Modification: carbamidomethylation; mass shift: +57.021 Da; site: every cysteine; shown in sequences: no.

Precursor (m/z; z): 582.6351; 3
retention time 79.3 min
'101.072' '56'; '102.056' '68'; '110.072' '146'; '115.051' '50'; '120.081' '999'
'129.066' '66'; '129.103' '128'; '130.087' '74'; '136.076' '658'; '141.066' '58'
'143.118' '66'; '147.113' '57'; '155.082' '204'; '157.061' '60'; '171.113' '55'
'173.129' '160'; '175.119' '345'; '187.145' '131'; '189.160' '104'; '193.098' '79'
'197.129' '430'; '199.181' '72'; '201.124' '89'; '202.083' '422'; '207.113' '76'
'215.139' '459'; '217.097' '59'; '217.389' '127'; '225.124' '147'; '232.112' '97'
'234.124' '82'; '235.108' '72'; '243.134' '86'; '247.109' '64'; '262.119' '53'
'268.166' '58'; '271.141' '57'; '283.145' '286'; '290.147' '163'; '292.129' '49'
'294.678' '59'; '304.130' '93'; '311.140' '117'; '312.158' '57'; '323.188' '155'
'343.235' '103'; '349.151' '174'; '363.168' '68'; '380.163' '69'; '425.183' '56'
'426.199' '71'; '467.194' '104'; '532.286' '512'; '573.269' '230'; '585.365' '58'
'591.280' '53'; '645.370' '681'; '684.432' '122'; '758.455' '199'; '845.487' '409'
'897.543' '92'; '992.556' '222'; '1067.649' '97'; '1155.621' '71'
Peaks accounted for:
| m/z | ion |
|---|---|
| 120.08 | imm. F |
| 645.37 | y4 |
| 136.08 | imm. Y |
| 532.29 | y3 |
| 215.14 | a2 |
| 202.08 | int SN |
| 845.49 | y6 |
| 175.12 | y1 |
| 283.15 | int FY-CO |
| 573.27 | b5-H2O |
| 992.56 | y7 |
| 758.46 | y5 |
| 349.15 | int SNF |
| 290.15 | y2 |
| 173.13 | int LS-CO |
| 323.19 | y4++ |
| 225.12 | b2-H2O |
| 311.14 | int FY |
| 201.12 | int LS |
| 243.13 | b2 |
| 234.12 | int NF-CO |
| 207.11 | int FS-CO |
| 235.11 | int FS |
| 426.20 | b4-H2O |
| 1155.62 | y8 |
| 102.06 | a1 |
| 217.10 | int FS-H2O |
| 312.16 | b3-H2O |
| 425.18 | int NFY |
| 262.12 | int NF |
| 591.28 | b5 |
Best hit: ELSNFYFSIIK(gg)DR
Assignment confidence: 0.99
Alternatives: nothing close
Formula: C80H120N20O24
Theoretical neutral mass: 1744.8784 Da
Precursor error: +2.9 ppm
Matched intensity: 70%
Bonds covered: 9 of 12
From protein: Isoleucine--tRNA ligase, mitochondrial (IARS2, Q9NSE4)
Position in protein: 793-805
Organism: Homo sapiens

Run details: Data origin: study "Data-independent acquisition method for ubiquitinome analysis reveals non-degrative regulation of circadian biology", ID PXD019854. This one is from Homo sapiens. The sample: strain: U2OS; material: cells; treatment: MG132 (proteasome inhibitor); dose: 10 µM; time: 4 h; medium: DMEM with 10% fetal bovine serum; extract: diGly (K-ε-GG) antibody enrichment; fraction: pool P1. Proteins were proteolysed with trypsin. Recorded with HCD fragmentation (instrument: Q Exactive).